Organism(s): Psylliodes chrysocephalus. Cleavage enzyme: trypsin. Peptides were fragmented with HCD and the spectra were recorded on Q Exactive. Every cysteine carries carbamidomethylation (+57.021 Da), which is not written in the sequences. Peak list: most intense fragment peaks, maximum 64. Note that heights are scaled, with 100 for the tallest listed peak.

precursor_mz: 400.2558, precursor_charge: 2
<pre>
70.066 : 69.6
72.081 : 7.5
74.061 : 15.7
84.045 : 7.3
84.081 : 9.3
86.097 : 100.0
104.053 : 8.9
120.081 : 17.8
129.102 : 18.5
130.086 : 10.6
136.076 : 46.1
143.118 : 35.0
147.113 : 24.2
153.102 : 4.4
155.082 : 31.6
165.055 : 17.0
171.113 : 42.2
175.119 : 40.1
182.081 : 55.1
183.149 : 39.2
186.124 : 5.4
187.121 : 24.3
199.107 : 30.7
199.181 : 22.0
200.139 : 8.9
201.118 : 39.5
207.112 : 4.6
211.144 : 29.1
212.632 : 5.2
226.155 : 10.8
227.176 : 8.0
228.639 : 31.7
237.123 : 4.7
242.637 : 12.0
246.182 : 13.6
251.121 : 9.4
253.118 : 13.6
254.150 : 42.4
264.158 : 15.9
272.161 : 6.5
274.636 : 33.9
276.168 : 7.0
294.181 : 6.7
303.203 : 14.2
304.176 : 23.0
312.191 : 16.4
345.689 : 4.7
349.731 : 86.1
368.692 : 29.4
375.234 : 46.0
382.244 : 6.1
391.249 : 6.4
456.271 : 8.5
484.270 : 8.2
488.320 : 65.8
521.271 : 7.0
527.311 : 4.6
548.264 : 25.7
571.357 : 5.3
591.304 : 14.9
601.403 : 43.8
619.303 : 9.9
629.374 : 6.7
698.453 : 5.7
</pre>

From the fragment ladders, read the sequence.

The precursor appears at m/z 400.2558 with charge 2+; its neutral mass is 798.497 Da.

y series (read from the C-terminus; start 19.018, water plus a proton):
y1 175.119: +156.101 = R
y2 276.168: +101.049 = T
y3 375.234: +99.066 = V
y4 488.320: +113.086 = L/I
y5 601.403: +113.083 = L/I
y6 698.453: +97.050 = P
Whole peptide (MH+) minus the last y ion: 101.05 = T

b ladder, starting at 1.007 for a proton, read from the N-terminus:
b2 199.107: +198.100 = possibly P + T (order not shown)
b3 312.191: +113.084 = L/I

TPLIVTR, calculated mass 798.496 Da, is the peptide that was matched. Telling L from I takes more than these masses.

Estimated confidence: very high, 99%
Ion assignments: imm. P (70.066); imm. V (72.081); a1 (74.061); imm. L/I (86.097); a2 (171.113); y1 (175.119); internal PL-CO (183.149); b2 (199.107); internal LI-CO (199.181); internal PL (211.144); internal LI (227.176); y2 (276.168); b3-H2O (294.181); b3 (312.191); y6 2+ (349.731); y3 (375.234); prec-H2O 2+ (391.249); y4 (488.320); y5 (601.403); y6 (698.453)